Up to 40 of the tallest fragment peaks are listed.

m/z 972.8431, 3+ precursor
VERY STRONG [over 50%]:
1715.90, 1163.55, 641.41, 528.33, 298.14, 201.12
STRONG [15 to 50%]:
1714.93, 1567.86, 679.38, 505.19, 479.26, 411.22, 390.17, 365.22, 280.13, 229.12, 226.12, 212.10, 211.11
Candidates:
* EVSIGIDPYEVFQDAEWALLIGAKPR, weak, 60%
Neutral mass: 2915.507 Da
Peak identities:
m/z 201.12: a2
m/z 528.33: y5
m/z 641.41: y6
m/z 298.14: b3-H2O
m/z 1714.93: y15
m/z 1567.86: y14
m/z 390.17: int PYE
m/z 229.12: b2
m/z 211.11: b2-H2O
m/z 505.19: int DPYE
m/z 411.22: b4-H2O

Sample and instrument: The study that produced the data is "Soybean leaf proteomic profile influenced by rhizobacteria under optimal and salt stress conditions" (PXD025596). Sample: Glycine max. Recorded for this sample: material: leaf; setting: growth chamber, vermiculite; time: 28 days after planting. Cleavage enzyme: trypsin. The data come from Q Exactive HF.